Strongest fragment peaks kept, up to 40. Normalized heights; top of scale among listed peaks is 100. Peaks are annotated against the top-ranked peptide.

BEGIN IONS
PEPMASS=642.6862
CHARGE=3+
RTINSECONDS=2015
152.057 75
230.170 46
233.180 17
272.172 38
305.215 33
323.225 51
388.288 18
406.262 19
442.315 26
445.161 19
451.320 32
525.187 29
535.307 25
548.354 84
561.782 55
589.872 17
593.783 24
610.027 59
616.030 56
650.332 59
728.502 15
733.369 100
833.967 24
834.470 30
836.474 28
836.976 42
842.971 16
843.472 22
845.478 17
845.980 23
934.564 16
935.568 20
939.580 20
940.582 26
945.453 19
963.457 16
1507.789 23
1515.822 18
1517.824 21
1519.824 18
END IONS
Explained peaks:
451.320 y1 +K(+304.21)
442.315 y2²⁺ +K(+304.21)
548.354 y4²⁺ +PD
406.262 b1 +(+304.21)-T
535.307 b2 +E
650.332 b3 +D
589.872 y5-H3PO4²⁺
733.369 b4-H3PO4
945.453 b6-H3PO4
610.027 prec-H3PO4³⁺
305.215 cleaved tag
Proposed sequence: (+304.21)-TEDT(+79.97)PDK(+304.21)K(+304.21)
Posterior probability: 99%
Chemical formula: C62[13C]21H140N13[15N]6O29P
Calculated monoisotopic mass: 1925.0329 Da
Backbone bonds with an ion: 6 of 7
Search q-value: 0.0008
From protein: Nuclear pore complex protein Nup50 (NUP50, Q9UKX7)
Species: Homo sapiens
Observed mass: 1925.037 Da

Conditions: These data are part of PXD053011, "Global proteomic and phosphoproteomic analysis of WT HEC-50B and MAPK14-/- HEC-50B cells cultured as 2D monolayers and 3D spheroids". This sample is of Homo sapiens origin. Sample details: strain: HEC-50B; material: cells; time: 12 days culture; extract: phosphopeptides (Fe-NTA enrichment); mixed conditions: wild type and MAPK14 knockout, 2D monolayer and 3D spheroid; fraction: 3. enzyme=trypsin. Acquisition: HCD on Orbitrap Exploris 480.